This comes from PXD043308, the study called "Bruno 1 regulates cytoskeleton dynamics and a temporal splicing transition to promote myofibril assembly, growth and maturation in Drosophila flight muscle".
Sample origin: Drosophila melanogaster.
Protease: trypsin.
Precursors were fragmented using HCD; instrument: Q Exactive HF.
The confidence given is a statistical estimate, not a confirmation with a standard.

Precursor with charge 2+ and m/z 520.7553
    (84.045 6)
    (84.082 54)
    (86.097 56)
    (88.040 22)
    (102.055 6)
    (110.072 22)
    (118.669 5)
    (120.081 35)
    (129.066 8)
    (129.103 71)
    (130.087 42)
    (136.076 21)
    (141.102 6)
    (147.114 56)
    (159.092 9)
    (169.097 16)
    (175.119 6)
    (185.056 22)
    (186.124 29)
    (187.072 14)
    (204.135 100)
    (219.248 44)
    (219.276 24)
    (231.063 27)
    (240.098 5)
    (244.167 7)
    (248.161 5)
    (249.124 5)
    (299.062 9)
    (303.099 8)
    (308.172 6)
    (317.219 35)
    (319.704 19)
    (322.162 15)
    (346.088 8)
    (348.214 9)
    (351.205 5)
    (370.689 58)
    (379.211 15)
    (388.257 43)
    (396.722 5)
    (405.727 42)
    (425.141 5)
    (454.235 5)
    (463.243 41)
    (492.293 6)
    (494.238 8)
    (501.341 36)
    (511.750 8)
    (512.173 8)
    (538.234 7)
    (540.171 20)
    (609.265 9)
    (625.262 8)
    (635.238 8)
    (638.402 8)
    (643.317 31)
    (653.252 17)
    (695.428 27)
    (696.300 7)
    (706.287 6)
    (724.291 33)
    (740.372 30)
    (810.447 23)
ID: DN[Deamidated]DGHLALGK
Confidence: 0.99
PTMs: deamidation on N2
Intensity explained: 68%
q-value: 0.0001
Observed mass: 1039.496 Da
Residues whose order the peaks leave open: none
Assigned peaks:
  84.082 Imm-K-NH3
  86.097 Imm-L/I
  88.040 a(1)
  110.072 Imm-H
  129.103 y(1)-H2O
  130.087 y(1)-NH3
  147.114 y(1)
  186.124 y(2)-H2O
  204.135 y(2)
  231.063 b(2)
  308.172 int GHL
  317.219 y(3)
  319.704 y(6)²⁺
  346.088 b(3)
  348.214 y(7)²⁺
  379.211 int GHLA
  388.257 y(4)
  396.722 y(8)-H2O²⁺
  405.727 y(8)²⁺
  425.141 int N[Deamidated]DGH
  454.235 y(9)-H2O²⁺
  463.243 y(9)²⁺
  501.341 y(5)
  511.750 prec-H2O²⁺
  512.173 a(5)
  540.171 b(5)
  625.262 a(6)
  635.238 b(6)-H2O
  638.402 y(6)
  653.252 b(6)
  695.428 y(7)
  696.300 a(7)
  706.287 b(7)-H2O
  724.291 b(7)
  810.447 y(8)